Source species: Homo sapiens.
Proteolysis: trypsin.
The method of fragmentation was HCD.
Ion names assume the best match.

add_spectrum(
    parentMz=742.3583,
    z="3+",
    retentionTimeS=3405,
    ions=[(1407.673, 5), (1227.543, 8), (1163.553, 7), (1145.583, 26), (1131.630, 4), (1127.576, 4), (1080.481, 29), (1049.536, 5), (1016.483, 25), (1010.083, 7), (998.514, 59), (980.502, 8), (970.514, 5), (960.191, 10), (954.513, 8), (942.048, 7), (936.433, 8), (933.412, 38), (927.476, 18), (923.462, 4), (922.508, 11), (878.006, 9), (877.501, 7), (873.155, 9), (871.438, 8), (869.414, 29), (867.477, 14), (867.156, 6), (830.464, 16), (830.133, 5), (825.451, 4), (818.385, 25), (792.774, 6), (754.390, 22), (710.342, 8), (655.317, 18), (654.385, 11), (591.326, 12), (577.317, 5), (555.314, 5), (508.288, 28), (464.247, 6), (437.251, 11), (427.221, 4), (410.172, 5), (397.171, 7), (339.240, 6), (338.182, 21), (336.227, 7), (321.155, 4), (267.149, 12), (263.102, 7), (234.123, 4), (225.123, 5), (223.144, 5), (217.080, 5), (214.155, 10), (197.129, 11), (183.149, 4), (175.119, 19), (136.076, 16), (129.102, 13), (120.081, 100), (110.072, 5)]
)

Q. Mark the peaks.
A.
175.119,y1
338.182,y2
437.251,y3
508.288,y4
655.317,y5
818.385,y6
933.412,y7
1080.481,y8
1227.543,y9
339.240,b3
555.314,b5
654.385,b6
927.476,b9
464.247,b9^2
998.514,b10
1145.583,b11
1407.673,b13
321.155,y2-17
591.326,y5-64
754.390,y6-64
869.414,y7-64
1016.483,y8-64
1163.553,y9-64
427.221,b8-17^2
980.502,b10-18
1127.576,b11-18
970.514,a10
217.080,internal SE
263.102,internal FD
410.172,internal FFD
120.081,F immonium
136.076,Y immonium

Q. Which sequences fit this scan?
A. {"KPISEVTDGAFFDYM[Oxidation]AVYR": "99%"}

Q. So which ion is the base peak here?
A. It is F immonium at m/z 120.081: the immonium ion of phenylalanine.

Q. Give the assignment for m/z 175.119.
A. It is y1 at m/z 175.119: the last residue (R), charge 1+.

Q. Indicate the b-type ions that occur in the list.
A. b3, b5, b6, b9, b10, b11 and b13.

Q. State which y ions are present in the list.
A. y1, y2, y3, y4, y5, y6, y7, y8 and y9.